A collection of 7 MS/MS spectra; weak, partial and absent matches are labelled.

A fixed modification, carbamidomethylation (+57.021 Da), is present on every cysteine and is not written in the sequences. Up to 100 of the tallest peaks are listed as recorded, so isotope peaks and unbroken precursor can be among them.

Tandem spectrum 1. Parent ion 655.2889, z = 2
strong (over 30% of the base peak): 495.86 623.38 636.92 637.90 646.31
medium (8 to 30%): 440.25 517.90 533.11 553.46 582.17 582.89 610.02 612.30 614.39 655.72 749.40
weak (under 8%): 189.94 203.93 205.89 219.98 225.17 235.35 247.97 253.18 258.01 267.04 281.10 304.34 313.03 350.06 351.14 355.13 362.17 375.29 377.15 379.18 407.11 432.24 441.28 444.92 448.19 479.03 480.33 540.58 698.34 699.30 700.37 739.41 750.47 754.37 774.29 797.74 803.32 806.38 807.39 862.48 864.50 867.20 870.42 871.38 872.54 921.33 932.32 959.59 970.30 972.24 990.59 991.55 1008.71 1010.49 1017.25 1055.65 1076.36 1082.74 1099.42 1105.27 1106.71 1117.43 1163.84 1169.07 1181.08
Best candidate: M[+15.9949]GN[+0.9840]GALHGDHQR
Confidence: 0.98
Chemical formula: C51H80N20O19S | Share of listed intensity explained: 41% | Protein match: Complement C1q tumor necrosis factor-related protein 3 (C1QTNF3, Q9BXJ4)
Annotation:
- p-H2O^2, 646.31
- y(9)^2, 495.86
- y(5), 612.30
- y(3), 440.25
- y(10)^2, 553.46
- y(11)^2, 582.17
- y(6), 749.40
- b(9), 870.42
- y(6) 13C, 750.47
- b(7), 698.34
- y(7), 862.48
- b(5), 448.19
- y(9), 990.59
- y(3) 13C, 441.28
- y(9) 13C, 991.55
- y(6)^2, 375.29
- b(7) 13C, 699.30
- b(9) 13C, 871.38

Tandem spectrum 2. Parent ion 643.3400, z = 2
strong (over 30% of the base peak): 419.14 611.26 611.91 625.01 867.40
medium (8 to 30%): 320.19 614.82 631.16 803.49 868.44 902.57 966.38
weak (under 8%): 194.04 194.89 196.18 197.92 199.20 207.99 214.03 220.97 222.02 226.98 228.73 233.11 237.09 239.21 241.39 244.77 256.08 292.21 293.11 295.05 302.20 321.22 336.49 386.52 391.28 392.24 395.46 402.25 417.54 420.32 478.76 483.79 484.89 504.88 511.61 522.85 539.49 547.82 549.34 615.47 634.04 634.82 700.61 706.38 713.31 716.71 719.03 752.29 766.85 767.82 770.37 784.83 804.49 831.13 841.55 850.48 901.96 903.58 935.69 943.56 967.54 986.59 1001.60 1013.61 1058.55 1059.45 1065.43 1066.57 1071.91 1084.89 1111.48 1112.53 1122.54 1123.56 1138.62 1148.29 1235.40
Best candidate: [+26.0157]-HGVVPLATYM[+15.9949]R
Confidence: 0.90
Share of listed intensity explained: 53% | Protein match: Large ribosomal subunit protein eL21 (RPL21, P46778)
Annotation:
- b(6)-H2O, 611.26
- y(7), 867.40
- b(4), 419.14
- y(7) 13C, 868.44
- b(3), 320.19
- y(8), 966.38
- a(3), 292.21
- a(4), 391.28
- y(10), 1122.54
- y(8) 13C, 967.54
- b(4) 13C, 420.32
- b(2), 220.97
- y(6)-H2O, 752.29
- y(9), 1065.43
- y(7)-NH3, 850.48
- y(6), 770.37
- y(10) 13C, 1123.56

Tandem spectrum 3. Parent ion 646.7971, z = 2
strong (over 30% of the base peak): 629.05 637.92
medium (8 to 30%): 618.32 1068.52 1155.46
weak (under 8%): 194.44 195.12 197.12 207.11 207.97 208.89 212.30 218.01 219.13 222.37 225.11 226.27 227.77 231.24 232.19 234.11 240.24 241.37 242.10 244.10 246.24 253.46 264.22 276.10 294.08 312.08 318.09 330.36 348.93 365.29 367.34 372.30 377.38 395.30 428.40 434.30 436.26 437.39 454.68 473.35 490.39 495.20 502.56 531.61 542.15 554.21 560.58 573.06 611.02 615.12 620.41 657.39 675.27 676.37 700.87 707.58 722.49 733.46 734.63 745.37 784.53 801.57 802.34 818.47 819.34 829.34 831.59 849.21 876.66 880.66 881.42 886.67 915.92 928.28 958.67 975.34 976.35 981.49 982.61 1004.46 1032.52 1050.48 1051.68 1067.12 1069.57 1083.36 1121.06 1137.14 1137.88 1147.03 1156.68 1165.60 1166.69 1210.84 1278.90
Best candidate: HSSTFDQTAE[+14.0157]R
Confidence: 0.85
Alternative assignments: another sequence or form (confidence 0.15)
Chemical formula: C53H81N17O21 | Share of listed intensity explained: 62% | Protein match: TSC22 domain family protein 2 (TSC22D2, O75157)
Annotation:
- p-H2O^2, 637.92
- y(9), 1068.52
- y(5), 618.32
- y(10), 1155.46
- y(6), 733.46
- b(6), 675.27
- y(9) 13C, 1069.57
- y(8), 981.49
- b(2), 225.11
- y(9)-H2O, 1050.48
- b(6)-H2O, 657.39
- y(9)-H2O 13C, 1051.68
- y(8) 13C, 982.61
- b(6) 13C, 676.37
- y(6) 13C, 734.63

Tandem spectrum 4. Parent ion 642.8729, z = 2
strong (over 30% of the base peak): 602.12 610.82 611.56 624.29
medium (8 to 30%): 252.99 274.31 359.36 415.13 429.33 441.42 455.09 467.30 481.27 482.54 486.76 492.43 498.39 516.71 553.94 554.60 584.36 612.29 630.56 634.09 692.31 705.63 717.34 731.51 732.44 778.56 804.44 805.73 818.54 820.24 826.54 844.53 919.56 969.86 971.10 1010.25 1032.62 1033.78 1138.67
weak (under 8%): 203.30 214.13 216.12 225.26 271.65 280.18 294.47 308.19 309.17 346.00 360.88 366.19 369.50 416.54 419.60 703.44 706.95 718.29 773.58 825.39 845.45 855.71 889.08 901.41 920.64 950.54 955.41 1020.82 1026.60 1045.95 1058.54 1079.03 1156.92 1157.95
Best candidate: [+26.0157]-ILLDIHIFM[+15.9949]K
Confidence: 0.85
Alternative assignments: another sequence or form (confidence 0.15)
Share of listed intensity explained: 26% | Protein match: Cytoskeleton-associated protein 5 (CKAP5, Q14008)
Annotation:
- y(8), 1032.62
- y(7), 919.56
- b(6), 731.51
- p-H2O^2, 634.09
- y(4), 554.60
- b(4), 481.27
- b(9), 1138.67
- b(2), 252.99
- y(8) 13C, 1033.78
- y(3), 441.42
- b(7)-H2O, 826.54
- y(6), 804.44
- b(7), 844.53
- a(2), 225.26
- b(7) 13C, 845.45
- a(6), 703.44
- y(7) 13C, 920.64
- y(7)-H2O, 901.41

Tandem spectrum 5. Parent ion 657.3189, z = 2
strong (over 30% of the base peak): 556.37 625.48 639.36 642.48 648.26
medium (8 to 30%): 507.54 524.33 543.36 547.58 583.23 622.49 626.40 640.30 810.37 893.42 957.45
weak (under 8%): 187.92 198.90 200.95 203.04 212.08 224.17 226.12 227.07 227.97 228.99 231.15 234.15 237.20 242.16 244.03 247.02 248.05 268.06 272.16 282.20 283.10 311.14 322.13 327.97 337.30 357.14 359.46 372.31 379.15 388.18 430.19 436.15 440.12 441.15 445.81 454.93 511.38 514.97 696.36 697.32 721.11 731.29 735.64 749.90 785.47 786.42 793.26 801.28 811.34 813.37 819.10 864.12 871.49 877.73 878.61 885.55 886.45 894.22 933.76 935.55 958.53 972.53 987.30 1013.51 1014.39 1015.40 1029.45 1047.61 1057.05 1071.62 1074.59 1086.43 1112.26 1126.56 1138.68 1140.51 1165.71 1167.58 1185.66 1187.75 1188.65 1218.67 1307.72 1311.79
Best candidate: [+26.0157]-SDKM[+15.9949]NIFGGFR
Confidence: 0.85
Alternative assignments: another sequence or form (confidence 0.15)
Share of listed intensity explained: 22% | Protein match: Mitochondrial adenyl nucleotide antiporter SLC25A24 (SLC25A24, Q6NUK1)
Annotation:
- p-H2O^2, 648.26
- y(9)^2, 543.36
- y(5), 583.23
- y(8), 957.45
- y(7), 810.37
- y(4), 436.15
- b(6), 731.29
- y(7)-NH3, 793.26
- y(6), 696.36
- b(3), 357.14
- y(7) 13C, 811.34
- y(8) 13C, 958.53
- y(6) 13C, 697.32
- y(3), 379.15

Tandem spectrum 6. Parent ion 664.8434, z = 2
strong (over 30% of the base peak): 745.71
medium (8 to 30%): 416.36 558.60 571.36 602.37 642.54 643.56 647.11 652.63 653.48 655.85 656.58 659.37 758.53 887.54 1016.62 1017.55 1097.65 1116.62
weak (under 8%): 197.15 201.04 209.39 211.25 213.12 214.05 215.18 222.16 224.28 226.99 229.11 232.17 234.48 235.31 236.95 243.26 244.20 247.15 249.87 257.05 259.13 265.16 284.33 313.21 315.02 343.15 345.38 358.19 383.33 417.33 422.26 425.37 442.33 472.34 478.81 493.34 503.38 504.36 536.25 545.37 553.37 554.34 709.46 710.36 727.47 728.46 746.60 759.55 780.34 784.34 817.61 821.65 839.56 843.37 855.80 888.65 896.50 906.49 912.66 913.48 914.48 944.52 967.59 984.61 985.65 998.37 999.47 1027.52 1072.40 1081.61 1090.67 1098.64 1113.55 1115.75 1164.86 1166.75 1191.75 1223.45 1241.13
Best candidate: unknown

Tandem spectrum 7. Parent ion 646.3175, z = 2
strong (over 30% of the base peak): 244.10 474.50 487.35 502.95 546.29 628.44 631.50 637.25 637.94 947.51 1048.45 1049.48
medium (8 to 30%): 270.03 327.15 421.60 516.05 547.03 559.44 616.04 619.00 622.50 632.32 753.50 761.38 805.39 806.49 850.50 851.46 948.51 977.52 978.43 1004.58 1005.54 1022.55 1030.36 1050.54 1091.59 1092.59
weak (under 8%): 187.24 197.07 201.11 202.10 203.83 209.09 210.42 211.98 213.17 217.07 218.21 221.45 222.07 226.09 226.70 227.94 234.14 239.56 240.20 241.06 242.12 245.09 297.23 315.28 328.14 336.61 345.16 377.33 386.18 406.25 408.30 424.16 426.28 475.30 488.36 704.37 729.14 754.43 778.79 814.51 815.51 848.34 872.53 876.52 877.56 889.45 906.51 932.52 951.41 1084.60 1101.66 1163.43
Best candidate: [+26.0157]-SSSGPPHETAAPK
Confidence: 0.70
Alternative assignments: another sequence or form (confidence 0.30)
Annotation:
- b(11), 1048.45
- y(9)^2, 474.50
- y(10)^2, 502.95
- p-H2O^2, 637.25
- y(11)^2, 546.29
- y(9), 947.51
- b(11) 13C, 1049.48
- y(5), 487.35
- y(2), 244.10
- y(8), 850.50
- y(9) 13C, 948.51
- y(11), 1091.59
- y(10), 1004.58
- b(10), 977.52
- b(8), 805.39
- y(10) 13C, 1005.54
- b(3)-H2O, 270.03
- b(8) 13C, 806.49
- y(8) 13C, 851.46
- b(4)-H2O, 327.15
- y(11) 13C, 1092.59
- y(7), 753.50
- b(10) 13C, 978.43
- y(2)-H2O, 226.09
- b(9), 906.51
- y(4), 386.18
- y(5) 13C, 488.36
- b(5)-H2O, 424.16
- b(9)-NH3, 889.45
- b(2), 201.11
- b(4), 345.16
- y(7)^2, 377.33
- y(7) 13C, 754.43
- y(3), 315.28
- y(3)-H2O, 297.23

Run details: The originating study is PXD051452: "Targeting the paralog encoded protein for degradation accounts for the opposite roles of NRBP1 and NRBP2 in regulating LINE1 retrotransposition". The sample is from Homo sapiens. CHAPS lysis, anti-NRBP1/2 or IgG immunoprecipitation on Protein G Dynabeads, 4–12% Bis-Tris gel, in-gel trypsin digestion; nanoLC C18 on LTQ Orbitrap XL (TOP5) or Orbitrap Elite (TOP25), data-dependent acquisition. Enzyme used for proteolysis: trypsin. Expect fragment mass errors of up to 0.5 m/z.